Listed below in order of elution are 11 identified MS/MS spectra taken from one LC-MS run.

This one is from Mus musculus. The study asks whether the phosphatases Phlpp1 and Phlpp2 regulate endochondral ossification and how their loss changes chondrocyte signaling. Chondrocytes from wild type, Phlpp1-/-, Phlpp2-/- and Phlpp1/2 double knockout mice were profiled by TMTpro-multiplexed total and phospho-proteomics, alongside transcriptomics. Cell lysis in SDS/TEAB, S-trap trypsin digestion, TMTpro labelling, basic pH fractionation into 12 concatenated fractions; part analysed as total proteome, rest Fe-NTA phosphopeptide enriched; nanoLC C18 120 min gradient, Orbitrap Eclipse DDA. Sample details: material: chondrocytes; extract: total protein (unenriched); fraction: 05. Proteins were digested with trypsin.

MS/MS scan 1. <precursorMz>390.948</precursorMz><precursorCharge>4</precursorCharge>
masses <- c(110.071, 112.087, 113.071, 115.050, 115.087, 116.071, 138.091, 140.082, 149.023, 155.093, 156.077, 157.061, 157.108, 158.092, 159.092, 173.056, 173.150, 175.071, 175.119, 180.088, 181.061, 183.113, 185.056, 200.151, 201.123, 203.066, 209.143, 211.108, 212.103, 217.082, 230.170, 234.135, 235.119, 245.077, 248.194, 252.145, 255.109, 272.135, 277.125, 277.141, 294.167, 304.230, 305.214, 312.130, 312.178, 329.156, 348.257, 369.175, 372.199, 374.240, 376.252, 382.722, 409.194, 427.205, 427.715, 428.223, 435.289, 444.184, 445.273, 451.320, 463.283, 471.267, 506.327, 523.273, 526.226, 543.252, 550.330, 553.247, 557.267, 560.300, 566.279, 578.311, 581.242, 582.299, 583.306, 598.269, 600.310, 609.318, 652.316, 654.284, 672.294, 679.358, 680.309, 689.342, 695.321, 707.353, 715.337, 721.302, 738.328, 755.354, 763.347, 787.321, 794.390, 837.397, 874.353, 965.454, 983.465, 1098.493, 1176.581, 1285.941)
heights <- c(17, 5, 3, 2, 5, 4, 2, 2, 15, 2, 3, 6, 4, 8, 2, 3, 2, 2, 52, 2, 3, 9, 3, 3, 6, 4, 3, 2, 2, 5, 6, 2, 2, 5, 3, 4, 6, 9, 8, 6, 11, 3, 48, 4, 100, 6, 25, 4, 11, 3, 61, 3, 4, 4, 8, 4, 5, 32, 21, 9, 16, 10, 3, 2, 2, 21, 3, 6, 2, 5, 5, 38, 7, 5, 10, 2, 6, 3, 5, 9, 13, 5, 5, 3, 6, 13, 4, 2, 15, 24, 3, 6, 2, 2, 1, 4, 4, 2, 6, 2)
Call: (tmtpro)-ASDEVGDRDHR (confident, 99%)
Peaks accounted for: imm H = 110.071, imm R-NH3 = 112.087, y1-H2O = 157.108, y1-NH3 = 158.092, internal GD = 173.056, internal SD-CO = 175.071, y1 = 175.119, internal SD-H2O = 185.056, internal SD = 203.066, internal DE-CO = 217.082, internal DE = 245.077, internal DR = 272.135, y2-H2O = 294.167, tag ion = 305.214, y2 = 312.178, internal GDR = 329.156, a1 = 348.257, y6-H2O++ = 369.175, b1 = 376.252, y3-H2O = 409.194, y3 = 427.205, y7++ = 427.715, internal VGDR = 428.223, a2 = 435.289, internal GDRD = 444.184, b2-H2O = 445.273, b2 = 463.283, b3-H2O = 560.300, y4-NH3 = 566.279, b3 = 578.311, y4 = 583.306, a4 = 679.358, b4-H2O = 689.342, b4 = 707.353, y6-NH3 = 738.328, y6 = 755.354, y7-NH3 = 837.397, y8-H2O = 965.454, y8 = 983.465, y9 = 1098.493

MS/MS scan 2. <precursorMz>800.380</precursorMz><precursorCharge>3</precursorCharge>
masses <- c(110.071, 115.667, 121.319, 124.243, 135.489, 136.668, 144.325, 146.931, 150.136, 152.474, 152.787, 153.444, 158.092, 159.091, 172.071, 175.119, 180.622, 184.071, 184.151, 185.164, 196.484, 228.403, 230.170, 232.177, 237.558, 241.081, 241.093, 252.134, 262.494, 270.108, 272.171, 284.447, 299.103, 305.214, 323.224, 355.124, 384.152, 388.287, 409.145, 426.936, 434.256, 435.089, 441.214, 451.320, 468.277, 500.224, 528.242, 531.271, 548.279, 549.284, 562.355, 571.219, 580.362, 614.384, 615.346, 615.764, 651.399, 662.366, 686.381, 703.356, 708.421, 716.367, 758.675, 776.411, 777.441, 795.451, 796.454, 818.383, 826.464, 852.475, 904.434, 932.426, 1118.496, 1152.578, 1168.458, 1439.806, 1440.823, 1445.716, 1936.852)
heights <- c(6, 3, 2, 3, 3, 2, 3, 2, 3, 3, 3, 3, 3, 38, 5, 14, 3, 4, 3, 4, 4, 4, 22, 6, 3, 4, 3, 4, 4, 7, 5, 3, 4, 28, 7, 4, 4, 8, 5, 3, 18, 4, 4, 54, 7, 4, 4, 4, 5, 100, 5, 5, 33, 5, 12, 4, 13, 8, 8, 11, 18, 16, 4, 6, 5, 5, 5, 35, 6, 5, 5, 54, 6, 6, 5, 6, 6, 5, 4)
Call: (tmtpro)-EDPGDNWEEGGGGSGAEK(tmtpro) (confident, 99%)
Peaks accounted for: imm W = 159.091, internal GGG = 172.071, internal DPG = 270.108, tag ion = 305.214, internal PGDN = 384.152, b1 = 434.256, y1 = 451.320, b2-H2O = 531.271, b2 = 549.284, y2-H2O = 562.355, y2 = 580.362, y3 = 651.399, b4 = 703.356, y4 = 708.421, y5-H2O = 777.441, y5 = 795.451, b5 = 818.383, y6 = 852.475, a6 = 904.434, b6 = 932.426, b7 = 1118.496, y10 = 1152.578

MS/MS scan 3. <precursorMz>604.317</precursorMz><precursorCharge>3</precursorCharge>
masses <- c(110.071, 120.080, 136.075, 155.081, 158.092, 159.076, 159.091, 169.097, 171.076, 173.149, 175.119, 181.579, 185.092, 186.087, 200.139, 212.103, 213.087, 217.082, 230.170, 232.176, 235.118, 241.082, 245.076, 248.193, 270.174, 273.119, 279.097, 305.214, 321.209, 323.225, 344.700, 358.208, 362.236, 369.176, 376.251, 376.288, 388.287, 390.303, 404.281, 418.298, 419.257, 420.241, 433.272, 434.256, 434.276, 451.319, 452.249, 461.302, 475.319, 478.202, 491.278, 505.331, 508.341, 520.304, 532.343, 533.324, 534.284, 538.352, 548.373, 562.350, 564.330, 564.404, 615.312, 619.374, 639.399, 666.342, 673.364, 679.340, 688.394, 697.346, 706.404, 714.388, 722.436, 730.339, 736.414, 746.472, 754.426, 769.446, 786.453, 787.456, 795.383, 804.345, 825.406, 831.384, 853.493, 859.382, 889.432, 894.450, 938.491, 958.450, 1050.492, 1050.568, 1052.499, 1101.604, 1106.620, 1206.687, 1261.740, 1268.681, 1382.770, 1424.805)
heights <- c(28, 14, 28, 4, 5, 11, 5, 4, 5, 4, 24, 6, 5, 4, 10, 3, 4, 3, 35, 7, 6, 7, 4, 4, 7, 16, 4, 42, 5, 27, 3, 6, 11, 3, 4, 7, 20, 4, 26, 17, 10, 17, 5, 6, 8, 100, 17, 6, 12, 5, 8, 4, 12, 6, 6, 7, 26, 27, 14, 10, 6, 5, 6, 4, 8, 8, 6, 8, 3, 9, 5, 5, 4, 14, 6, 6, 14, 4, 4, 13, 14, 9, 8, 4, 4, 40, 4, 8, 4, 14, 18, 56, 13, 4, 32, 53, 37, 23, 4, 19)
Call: (tmtpro)-M(ox)YDEVVDTSK(tmtpro) (confident, 99%)
Peaks accounted for: imm Y = 136.075, tag ion = 305.214, y1 = 451.319, b1 = 452.249, y2 = 538.352, b2 = 615.312, y3 = 639.399, b3-CH4SO = 666.342, b3 = 730.339, y4-H2O = 736.414, y4 = 754.426, b4-CH4SO = 795.383, a4 = 831.384, y5 = 853.493, b4 = 859.382, b5-CH4SO = 894.450, b5 = 958.450

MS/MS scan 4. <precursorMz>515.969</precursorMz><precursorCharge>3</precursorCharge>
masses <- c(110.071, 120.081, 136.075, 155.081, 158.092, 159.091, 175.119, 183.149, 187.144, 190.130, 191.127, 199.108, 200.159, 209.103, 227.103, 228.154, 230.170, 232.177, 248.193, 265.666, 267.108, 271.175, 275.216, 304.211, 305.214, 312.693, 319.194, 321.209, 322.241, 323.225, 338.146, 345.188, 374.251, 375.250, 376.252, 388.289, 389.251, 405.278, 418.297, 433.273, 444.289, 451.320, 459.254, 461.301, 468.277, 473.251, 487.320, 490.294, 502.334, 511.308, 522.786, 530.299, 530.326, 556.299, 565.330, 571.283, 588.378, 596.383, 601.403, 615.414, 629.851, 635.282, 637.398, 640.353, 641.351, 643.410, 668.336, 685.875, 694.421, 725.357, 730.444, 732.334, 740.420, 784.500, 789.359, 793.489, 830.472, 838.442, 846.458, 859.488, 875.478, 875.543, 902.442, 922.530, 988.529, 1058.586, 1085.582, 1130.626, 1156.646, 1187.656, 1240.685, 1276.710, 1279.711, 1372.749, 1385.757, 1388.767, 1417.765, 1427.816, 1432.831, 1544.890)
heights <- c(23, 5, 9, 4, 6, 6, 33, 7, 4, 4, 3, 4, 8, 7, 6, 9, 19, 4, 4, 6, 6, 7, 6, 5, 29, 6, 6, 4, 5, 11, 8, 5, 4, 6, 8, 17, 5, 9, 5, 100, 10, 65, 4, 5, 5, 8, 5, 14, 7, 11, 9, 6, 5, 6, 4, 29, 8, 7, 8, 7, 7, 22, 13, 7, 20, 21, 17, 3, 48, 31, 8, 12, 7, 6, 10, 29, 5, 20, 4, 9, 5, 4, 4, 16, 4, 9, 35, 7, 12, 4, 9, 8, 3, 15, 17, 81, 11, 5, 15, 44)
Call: (tmtpro)-RPEEEVLTLR (fairly confident, 90%)
Peaks accounted for: y1-NH3 = 158.092, y1 = 175.119, y2-NH3 = 271.175, tag ion = 305.214, y3 = 389.251, b5++ = 473.251, y4 = 502.334, b6++ = 522.786, y5 = 601.403, b8++ = 629.851, y6 = 730.444, y7 = 859.488, y8 = 988.529, y9 = 1085.582, b8-H2O = 1240.685

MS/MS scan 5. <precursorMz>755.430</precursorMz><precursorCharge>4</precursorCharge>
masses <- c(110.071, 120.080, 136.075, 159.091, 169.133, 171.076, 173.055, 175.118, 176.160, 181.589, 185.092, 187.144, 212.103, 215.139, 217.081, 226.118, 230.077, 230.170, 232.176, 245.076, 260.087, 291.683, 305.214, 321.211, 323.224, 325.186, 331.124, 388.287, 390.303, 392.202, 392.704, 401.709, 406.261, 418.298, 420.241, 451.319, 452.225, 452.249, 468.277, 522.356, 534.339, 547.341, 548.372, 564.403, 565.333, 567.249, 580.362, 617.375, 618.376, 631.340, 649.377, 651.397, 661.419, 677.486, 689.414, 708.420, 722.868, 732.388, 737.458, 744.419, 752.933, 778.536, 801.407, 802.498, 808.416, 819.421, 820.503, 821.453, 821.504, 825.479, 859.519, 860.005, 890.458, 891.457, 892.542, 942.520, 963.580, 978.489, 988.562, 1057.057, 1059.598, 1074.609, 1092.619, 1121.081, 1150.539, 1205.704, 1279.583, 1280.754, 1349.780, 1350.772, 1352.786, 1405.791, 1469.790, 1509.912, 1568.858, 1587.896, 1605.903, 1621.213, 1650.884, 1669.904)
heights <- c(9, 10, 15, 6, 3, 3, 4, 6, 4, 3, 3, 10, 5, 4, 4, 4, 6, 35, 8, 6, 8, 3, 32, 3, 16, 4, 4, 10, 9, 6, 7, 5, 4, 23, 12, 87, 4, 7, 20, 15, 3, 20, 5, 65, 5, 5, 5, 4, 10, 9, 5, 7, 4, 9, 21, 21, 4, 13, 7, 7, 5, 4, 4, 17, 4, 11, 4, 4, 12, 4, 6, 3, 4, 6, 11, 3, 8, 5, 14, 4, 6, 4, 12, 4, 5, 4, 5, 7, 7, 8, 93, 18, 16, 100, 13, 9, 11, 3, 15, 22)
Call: (tmtpro)-M(ox)IQDGK(tmtpro)GDVTITNDGATILK(tmtpro) (confident, 99%)
Peaks accounted for: tag ion = 305.214, internal TND = 331.124, y1 = 451.319, b1 = 452.249, y2 = 564.403, b2 = 565.333, b6++ = 649.377, y3 = 677.486, b4-CH4SO = 744.419, y4 = 778.536, b4 = 808.416, b12++ = 942.520, b14++ = 1057.057, b16++ = 1121.081, b8-CH4SO = 1405.791, b8 = 1469.790, b9 = 1568.858, b10-CH4SO = 1605.903, b10 = 1669.904
Probably co-isolated: (tmtpro)-LEAALGEAK(tmtpro) [z=2] - y2 = 522.356, b2 = 547.341, b3 = 618.376, y3 = 651.397, b4 = 689.414, y4 = 708.420, b5 = 802.498, y5 = 821.504, b6 = 859.519, y6 = 892.542, y7 = 963.580, b7 = 988.562, b8 = 1059.598, y8 = 1092.619

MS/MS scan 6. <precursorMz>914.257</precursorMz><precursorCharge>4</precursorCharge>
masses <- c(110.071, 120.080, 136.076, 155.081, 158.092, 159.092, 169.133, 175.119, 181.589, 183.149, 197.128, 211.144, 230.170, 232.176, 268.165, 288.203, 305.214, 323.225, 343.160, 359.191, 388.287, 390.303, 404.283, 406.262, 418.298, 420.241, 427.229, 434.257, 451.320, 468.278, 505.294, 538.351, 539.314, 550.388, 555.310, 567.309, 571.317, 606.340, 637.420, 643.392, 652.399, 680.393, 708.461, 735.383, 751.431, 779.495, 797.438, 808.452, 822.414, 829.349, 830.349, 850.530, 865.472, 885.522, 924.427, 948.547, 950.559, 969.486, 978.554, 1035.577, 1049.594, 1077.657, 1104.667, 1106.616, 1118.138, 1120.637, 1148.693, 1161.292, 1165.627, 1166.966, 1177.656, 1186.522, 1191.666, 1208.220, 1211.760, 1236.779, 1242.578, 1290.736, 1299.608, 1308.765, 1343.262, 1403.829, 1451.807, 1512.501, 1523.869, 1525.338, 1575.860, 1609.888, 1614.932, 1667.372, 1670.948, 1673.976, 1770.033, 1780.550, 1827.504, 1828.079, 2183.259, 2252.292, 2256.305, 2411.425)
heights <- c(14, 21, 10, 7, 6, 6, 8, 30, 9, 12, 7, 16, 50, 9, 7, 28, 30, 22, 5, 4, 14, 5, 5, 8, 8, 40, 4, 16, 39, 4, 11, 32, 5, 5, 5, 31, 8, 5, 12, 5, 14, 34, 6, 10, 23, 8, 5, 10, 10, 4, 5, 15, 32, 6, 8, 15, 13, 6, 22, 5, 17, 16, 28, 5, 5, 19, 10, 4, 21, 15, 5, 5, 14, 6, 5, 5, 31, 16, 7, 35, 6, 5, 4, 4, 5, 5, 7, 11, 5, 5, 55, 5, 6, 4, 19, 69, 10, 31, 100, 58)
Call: (tmtpro)-EATESFASDPILYRPVAVALDTK(tmtpro)GPEIR (fairly confident, 90%)
Peaks accounted for: imm F = 120.080, imm Y = 136.076, y1-NH3 = 158.092, y1 = 175.119, y2 = 288.203, tag ion = 305.214, a1 = 406.262, b1 = 434.257, b2 = 505.294, y5 = 571.317, b3 = 606.340, b4 = 735.383, b5 = 822.414, y14++ = 885.522, b6 = 969.486, y7 = 1104.667, b9 = 1242.578, y22++ = 1343.262, y24-NH3++ = 1451.807, y14 = 1770.033, p++ = 1827.504

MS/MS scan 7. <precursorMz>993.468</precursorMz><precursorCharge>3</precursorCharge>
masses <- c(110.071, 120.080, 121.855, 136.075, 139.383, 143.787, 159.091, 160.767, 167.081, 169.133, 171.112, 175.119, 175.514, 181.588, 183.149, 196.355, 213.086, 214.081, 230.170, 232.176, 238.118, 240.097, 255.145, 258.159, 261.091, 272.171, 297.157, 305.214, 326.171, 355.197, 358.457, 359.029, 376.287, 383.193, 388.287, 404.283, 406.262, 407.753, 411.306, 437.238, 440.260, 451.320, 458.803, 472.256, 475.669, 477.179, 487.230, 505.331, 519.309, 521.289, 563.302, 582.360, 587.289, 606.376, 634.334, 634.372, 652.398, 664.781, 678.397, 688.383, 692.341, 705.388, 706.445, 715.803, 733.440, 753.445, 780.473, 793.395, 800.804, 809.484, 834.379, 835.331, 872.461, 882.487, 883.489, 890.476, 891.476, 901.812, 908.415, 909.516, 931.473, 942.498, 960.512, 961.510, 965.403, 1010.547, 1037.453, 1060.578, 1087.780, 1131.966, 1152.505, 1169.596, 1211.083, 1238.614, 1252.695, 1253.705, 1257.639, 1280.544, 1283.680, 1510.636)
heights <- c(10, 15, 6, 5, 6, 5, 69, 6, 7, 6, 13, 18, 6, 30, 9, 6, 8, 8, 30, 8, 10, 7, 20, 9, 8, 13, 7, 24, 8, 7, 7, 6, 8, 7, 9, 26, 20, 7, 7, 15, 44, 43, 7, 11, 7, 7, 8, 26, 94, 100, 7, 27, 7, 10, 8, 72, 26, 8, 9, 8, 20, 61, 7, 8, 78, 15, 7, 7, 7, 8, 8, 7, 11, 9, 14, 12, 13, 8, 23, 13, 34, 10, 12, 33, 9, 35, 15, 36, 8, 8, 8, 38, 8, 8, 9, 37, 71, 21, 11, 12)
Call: (tmtpro)-EEETDENETEWLMEEIQVPAPR (confident, 99%)
Peaks accounted for: imm W = 159.091, y1 = 175.119, y2-NH3 = 255.145, y2 = 272.171, tag ion = 305.214, a1 = 406.262, y4 = 440.260, b2 = 563.302, b3 = 692.341, y7 = 780.473, b4 = 793.395, b5 = 908.415, y8 = 909.516, b6 = 1037.453, y10 = 1169.596, b8 = 1280.544, b10 = 1510.636
Probably co-isolated: (tmtpro)-TVFTEQPTWVIDPIDGTTNFVHR [z=3] - b2 = 505.331, b3 = 652.398, b4 = 753.445, b5 = 882.487, y8 = 931.473, b6 = 1010.547

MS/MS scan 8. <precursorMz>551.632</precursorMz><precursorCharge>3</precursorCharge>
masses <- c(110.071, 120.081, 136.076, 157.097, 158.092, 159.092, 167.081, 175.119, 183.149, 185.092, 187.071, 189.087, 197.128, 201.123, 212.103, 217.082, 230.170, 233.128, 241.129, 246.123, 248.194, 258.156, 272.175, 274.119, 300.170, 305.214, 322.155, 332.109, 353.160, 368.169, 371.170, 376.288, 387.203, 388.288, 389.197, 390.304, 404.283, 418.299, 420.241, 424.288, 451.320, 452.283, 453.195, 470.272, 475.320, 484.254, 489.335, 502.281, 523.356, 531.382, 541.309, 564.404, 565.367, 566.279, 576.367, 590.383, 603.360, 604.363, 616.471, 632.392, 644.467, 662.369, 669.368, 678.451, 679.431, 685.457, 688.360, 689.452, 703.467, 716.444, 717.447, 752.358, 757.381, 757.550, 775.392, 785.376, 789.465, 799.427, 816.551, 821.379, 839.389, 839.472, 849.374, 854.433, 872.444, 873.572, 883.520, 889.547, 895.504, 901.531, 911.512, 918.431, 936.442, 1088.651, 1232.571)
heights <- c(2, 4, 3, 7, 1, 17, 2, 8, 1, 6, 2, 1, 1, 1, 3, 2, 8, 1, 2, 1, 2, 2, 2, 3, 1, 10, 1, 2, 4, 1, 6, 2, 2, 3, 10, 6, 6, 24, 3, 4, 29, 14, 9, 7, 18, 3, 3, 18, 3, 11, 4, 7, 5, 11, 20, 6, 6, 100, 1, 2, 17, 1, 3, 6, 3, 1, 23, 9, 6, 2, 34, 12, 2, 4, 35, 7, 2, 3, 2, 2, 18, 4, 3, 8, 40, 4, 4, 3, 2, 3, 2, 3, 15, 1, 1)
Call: (tmtpro)-LGELPSWIMM(ox)R (fairly confident, 90%); else (tmtpro)-LGELPSWIM(ox)MR (doubtful, 10%)
Localization is not certain.
Peaks accounted for under the best match: internal PS-CO = 157.097, y1-NH3 = 158.092, imm W = 159.092, internal PS-H2O = 167.081, y1 = 175.119, internal PS = 185.092, internal GE = 187.071, internal SW-CO = 246.123, y2-CH4SO = 258.156, internal WI-CO = 272.175, internal SW = 274.119, internal WI = 300.170, tag ion = 305.214, y2 = 322.155, internal PSW-H2O = 353.160, y5-NH3++ = 368.169, internal PSW = 371.170, internal SWI = 387.203, y3-CH4SO = 389.197, a1 = 390.304, b1 = 418.299, y3 = 453.195, b2 = 475.320, internal LPSW = 484.254, y4-CH4SO = 502.281, y4 = 566.279, a3 = 576.367, b3 = 604.363, y5-CH4SO = 688.360, a4 = 689.452, b4 = 717.447, y5 = 752.358, y6-CH4SO = 775.392, y6-H2O = 821.379, y6 = 839.389, y7-CH4SO = 872.444, b6-H2O = 883.520, b6 = 901.531, y7-H2O = 918.431, y7 = 936.442
Probably co-isolated: (tmtpro)-LATLLGLQAPPTR [z=3] - y4 = 470.272, b2 = 489.335, y5 = 541.309, b3 = 590.383, y6 = 669.368, b4 = 703.467, b5 = 816.551, y8 = 839.472, b6 = 873.572

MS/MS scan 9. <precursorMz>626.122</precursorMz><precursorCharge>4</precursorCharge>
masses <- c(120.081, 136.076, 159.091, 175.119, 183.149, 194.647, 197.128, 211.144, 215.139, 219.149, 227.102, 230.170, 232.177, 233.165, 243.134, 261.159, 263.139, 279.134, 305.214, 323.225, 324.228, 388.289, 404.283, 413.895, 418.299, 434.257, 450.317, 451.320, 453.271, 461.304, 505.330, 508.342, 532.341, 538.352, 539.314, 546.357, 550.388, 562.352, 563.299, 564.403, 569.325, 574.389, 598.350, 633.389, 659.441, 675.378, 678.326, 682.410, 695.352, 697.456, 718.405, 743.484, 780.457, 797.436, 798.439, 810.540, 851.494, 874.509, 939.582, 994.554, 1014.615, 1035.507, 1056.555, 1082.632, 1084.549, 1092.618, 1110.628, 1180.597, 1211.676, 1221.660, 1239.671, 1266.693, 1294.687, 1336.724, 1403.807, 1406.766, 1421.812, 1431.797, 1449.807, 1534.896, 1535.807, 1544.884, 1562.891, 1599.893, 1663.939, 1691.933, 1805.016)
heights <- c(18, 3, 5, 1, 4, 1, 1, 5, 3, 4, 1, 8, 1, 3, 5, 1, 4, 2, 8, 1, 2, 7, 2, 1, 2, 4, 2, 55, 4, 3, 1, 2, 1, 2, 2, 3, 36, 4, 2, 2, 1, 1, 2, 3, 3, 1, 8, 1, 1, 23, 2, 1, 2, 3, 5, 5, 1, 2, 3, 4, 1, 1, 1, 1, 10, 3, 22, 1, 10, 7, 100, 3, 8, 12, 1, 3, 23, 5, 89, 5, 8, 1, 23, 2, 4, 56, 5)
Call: (tmtpro)-EEDK(tmtpro)EPLIELFVK(tmtpro) (confident, 99%)
Peaks accounted for: imm F = 120.081, internal PL-CO = 183.149, internal PL = 211.144, internal IE-CO = 215.139, internal EP = 227.102, internal LF-CO = 233.165, internal IE = 243.134, internal LF = 261.159, tag ion = 305.214, internal PLI = 324.228, b1 = 434.257, y1 = 451.320, internal EPLI = 453.271, y2 = 550.388, internal K(tmtpro)E = 562.352, b2 = 563.299, b3 = 678.326, y3 = 697.456, y4 = 810.540, y5 = 939.582, a4 = 1082.632, b4-H2O = 1092.618, b4 = 1110.628, a5 = 1211.676, b5-H2O = 1221.660, b5 = 1239.671, b6 = 1336.724, a7 = 1421.812, b7-H2O = 1431.797, b7 = 1449.807, a8 = 1534.896, b8-H2O = 1544.884, b8 = 1562.891, a9 = 1663.939, b9 = 1691.933, b10 = 1805.016

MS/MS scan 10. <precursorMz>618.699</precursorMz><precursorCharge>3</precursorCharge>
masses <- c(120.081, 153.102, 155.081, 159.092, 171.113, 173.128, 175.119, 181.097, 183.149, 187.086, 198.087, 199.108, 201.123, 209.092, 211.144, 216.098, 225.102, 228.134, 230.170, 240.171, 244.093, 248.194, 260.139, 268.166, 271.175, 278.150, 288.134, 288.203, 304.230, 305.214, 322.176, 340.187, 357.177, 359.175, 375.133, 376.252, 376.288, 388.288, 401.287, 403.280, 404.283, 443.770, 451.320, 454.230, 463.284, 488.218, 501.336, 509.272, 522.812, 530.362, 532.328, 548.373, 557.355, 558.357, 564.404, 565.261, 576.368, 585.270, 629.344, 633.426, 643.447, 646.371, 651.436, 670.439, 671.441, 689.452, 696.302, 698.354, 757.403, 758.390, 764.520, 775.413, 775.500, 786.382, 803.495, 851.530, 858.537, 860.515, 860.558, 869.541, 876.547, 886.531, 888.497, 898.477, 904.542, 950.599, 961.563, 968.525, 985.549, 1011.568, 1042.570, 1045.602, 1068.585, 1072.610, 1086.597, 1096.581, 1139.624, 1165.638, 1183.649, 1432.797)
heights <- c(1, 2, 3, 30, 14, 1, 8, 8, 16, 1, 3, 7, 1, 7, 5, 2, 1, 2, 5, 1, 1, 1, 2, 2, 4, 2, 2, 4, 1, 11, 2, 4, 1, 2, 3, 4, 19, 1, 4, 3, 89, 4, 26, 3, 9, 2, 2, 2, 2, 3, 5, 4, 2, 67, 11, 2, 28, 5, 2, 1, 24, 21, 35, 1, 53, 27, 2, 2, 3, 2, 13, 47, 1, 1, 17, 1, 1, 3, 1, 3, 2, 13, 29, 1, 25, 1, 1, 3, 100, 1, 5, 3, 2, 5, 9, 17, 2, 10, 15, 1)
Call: (tmtpro)-VPGLPTPIENMILR (confident, 99%)
Peaks accounted for: internal PG = 155.081, internal GL = 171.113, y1 = 175.119, internal PT-H2O = 181.097, internal LP-CO = 183.149, internal PT = 199.108, internal LP = 211.144, internal EN-CO = 216.098, internal EN = 244.093, internal PGL = 268.166, y2-NH3 = 271.175, y2 = 288.203, tag ion = 305.214, internal PIE-H2O = 322.176, internal PIE = 340.187, internal IEN = 357.177, internal NMI = 359.175, internal ENM = 375.133, a1 = 376.288, y3 = 401.287, b1 = 404.283, internal PIEN = 454.230, internal IENM = 488.218, b2 = 501.336, a3 = 530.362, y4 = 532.328, b3 = 558.357, internal PIENM = 585.270, y5-NH3 = 629.344, a4 = 643.447, y5 = 646.371, b4 = 671.441, internal PIENMI = 698.354, y6-H2O = 757.403, y6-NH3 = 758.390, y6 = 775.413, b6-H2O = 851.530, b6 = 869.541, y7 = 888.497, y8-NH3 = 968.525, y8 = 985.549, y9-H2O = 1068.585, y9 = 1086.597, y10-H2O = 1165.638, y10 = 1183.649, y13-H2O = 1432.797

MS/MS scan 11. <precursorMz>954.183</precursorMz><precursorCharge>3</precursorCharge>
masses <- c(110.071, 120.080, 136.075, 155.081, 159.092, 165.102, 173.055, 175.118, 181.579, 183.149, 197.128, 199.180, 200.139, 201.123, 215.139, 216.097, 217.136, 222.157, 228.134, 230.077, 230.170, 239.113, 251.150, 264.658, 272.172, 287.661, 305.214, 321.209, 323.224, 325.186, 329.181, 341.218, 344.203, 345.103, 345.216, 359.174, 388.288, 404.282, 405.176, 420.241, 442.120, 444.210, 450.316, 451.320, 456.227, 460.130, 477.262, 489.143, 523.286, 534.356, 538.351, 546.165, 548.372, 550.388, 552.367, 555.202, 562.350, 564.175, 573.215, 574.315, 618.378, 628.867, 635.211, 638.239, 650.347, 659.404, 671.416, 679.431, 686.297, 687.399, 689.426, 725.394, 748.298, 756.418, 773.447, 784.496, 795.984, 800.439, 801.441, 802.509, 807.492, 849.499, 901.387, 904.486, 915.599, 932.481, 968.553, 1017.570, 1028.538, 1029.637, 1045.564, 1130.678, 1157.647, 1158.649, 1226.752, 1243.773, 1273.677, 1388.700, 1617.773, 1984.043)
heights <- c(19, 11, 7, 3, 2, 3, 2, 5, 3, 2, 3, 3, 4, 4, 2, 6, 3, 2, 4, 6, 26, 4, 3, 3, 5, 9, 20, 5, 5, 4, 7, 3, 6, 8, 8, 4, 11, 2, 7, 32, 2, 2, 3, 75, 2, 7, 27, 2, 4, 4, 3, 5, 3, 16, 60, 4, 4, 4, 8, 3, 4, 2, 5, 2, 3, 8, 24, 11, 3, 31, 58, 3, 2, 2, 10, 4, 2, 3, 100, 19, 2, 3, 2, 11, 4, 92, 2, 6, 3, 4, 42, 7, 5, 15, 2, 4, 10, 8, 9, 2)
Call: (tmtpro)-DGPLNMILDDGGDLTNLIHTK(tmtpro) (confident, 99%)
Peaks accounted for: imm H = 110.071, internal GP = 155.081, internal DG = 173.055, internal LT-H2O = 197.128, internal LN-CO = 200.139, internal LT = 215.139, internal TN = 216.097, internal LN = 228.134, internal DGG = 230.077, internal HT = 239.113, internal IH = 251.150, tag ion = 305.214, internal PLN = 325.186, internal LTN = 329.181, internal NLI = 341.218, internal DDGG = 345.103, y3++ = 345.216, internal LNM = 359.174, b1 = 420.241, internal DLTN = 444.210, y1 = 451.320, internal PLNM = 456.227, b2 = 477.262, y2-H2O = 534.356, y2 = 552.367, b3 = 574.315, a4 = 659.404, y3-H2O = 671.416, b4 = 687.399, y3 = 689.426, a5 = 773.447, y4-H2O = 784.496, b5 = 801.441, y4 = 802.509, a6 = 904.486, y5 = 915.599, b6 = 932.481, a7 = 1017.570, b7-NH3 = 1028.538, y6 = 1029.637, b7 = 1045.564, y7 = 1130.678, b8 = 1158.649, y8-NH3 = 1226.752, y8 = 1243.773, b9 = 1273.677, b10 = 1388.700, b13 = 1617.773